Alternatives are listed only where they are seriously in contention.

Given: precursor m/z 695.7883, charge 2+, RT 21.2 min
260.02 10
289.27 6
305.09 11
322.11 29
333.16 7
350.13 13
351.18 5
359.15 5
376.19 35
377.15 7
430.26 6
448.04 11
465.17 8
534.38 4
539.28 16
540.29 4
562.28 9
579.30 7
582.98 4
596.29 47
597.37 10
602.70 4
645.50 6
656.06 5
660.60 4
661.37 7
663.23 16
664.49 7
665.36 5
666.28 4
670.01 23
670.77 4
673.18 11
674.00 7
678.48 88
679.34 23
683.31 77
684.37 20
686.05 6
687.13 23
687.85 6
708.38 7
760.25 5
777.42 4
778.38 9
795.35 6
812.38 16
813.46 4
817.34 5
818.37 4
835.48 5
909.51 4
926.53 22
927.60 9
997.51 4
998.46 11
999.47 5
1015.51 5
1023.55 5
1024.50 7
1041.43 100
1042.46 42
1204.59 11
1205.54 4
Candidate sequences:
1. WYDNESGYSNR | 99%
PTMs: none | Mass error: +2.5 ppm | Bonds covered: 9 of 10 | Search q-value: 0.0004 | Species: Bacillus subtilis | Peptide ends: one end was not made by the enzyme | Order not shown by the fragments: N10-R11
Fragment ions:
| m/z | ion |
|---|---|
| 289.27 | y2 |
| 376.19 | y3 |
| 539.28 | y4 |
| 596.29 | y5 |
| 683.31 | y6 |
| 812.38 | y7 |
| 926.53 | y8 |
| 1041.43 | y9 |
| 1204.59 | y10 |
| 350.13 | b2 |
| 465.17 | b3 |
| 708.38 | b5 |
| 1015.51 | b8 |
| 359.15 | y3-17 |
| 1024.50 | y9-17 |
| 562.28 | b4-17 |
| 777.42 | b6-18 |
| 997.51 | b8-18 |
| 998.46 | b8-17 |
| 322.11 | a2 |
| 687.13 | p-18^2 |
| 377.15 | y3 iso1 |
| 540.29 | y4 iso1 |
| 597.37 | y5 iso1 |
| 684.37 | y6 iso1 |
| 813.46 | y7 iso1 |
| 927.60 | y8 iso1 |
| 999.47 | b8-17 iso1 |
| 1042.46 | y9 iso1 |
| 1205.54 | y10 iso1 |

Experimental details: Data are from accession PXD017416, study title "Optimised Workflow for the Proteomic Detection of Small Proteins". Organism of origin: Bacillus subtilis subsp. subtilis str. 168. Proteins were digested with trypsin. Frag. method: CID. Expect fragment mass errors of up to 0.5 m/z.